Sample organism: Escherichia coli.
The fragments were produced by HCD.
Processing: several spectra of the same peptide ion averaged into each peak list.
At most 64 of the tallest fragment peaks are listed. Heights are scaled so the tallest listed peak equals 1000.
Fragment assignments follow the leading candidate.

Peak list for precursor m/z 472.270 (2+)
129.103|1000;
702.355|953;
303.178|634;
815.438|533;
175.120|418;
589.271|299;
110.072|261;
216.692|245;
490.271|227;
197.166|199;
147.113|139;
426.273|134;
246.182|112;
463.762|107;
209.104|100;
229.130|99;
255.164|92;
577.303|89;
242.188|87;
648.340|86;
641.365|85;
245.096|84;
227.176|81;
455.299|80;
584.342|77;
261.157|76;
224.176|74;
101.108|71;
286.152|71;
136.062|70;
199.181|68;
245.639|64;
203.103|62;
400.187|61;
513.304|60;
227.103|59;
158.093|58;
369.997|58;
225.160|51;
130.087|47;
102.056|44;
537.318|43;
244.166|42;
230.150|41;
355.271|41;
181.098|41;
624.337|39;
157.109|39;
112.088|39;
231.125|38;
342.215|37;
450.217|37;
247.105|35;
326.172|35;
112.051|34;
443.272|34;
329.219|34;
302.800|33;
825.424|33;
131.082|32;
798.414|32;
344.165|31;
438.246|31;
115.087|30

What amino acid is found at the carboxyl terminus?
Arginine, i.e. R.

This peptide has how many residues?
Peptide length = 8 residues.

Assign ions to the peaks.
101.108 -> a1; 112.088 -> imm. R-NH3; 157.109 -> y1-H2O; 158.093 -> y1-NH3; 175.120 -> y1; 199.181 -> int(LL-CO); 224.176 -> b2-H2O; 225.160 -> b2-NH3; 227.176 -> int(LL); 242.188 -> b2; 286.152 -> y2-NH3; 303.178 -> y2; 355.271 -> b3; 400.187 -> int(LGND); 463.762 -> prec-NH3++; 589.271 -> y5; 624.337 -> b6-NH3; 641.365 -> b6; 702.355 -> y6; 798.414 -> y7-NH3; 815.438 -> y7

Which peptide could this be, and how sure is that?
{"KLLGNDQR": 0.99}